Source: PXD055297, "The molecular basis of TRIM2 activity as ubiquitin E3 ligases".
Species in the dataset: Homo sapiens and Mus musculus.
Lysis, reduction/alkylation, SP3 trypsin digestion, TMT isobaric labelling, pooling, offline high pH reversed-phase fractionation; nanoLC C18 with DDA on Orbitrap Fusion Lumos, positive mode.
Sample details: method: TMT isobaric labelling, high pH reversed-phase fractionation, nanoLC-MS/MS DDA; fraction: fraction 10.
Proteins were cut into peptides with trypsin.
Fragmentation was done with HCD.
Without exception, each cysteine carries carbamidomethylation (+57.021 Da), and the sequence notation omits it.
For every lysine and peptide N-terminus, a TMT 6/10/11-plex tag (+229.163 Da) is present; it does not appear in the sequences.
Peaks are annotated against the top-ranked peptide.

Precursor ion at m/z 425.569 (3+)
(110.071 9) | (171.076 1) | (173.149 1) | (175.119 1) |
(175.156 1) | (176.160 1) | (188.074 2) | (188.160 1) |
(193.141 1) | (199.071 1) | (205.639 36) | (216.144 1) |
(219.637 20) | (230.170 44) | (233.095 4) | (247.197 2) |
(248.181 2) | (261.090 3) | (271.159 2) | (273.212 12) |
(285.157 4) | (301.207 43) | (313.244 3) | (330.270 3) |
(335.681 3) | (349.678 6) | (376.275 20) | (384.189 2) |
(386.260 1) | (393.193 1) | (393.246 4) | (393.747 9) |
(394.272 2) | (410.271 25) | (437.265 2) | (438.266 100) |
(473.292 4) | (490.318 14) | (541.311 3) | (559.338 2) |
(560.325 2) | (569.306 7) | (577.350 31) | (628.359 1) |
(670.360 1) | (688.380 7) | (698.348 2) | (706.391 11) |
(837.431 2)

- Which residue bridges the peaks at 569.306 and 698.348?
  That is a gap of 129.042, so it matches glutamate (E) (residue mass 129.043).

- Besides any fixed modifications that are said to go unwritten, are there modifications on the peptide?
  No reportable modification.

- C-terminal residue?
  The residue is lysine (K).

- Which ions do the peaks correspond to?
  376.275: y1+ | 490.318: y2+ | 577.350: y3+ | 706.391: y4+ | 837.431: y5+ | 301.207: b1+ | 438.266: b2+ | 219.637: b2++ | 569.306: b3+ | 285.157: b3++ | 698.348: b4+ | 349.678: b4++ | 393.193: b5++ | 473.292: y2-NH3+ | 559.338: y3-H2O+ | 560.325: y3-NH3+ | 688.380: y4-H2O+ | 384.189: b5-H2O++ | 273.212: a1+ | 410.271: a2+ | 541.311: a3+ | 233.095: int. ME-CO | 261.090: int. ME | 110.071: immonium H | 230.170: whole tag

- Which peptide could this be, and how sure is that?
  AHMESNK [high]

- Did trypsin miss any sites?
  No site was missed.

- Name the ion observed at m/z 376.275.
  The ion y1+ gives the peak at m/z 376.275; it corresponds to the last residue (K), charge 1+.

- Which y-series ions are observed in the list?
  y1, y2, y3, y4 and y5.

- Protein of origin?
  Nuclear pore complex protein Nup98-Nup96 (Nup98, Q6PFD9, Mus musculus), residues 1623 to 1629.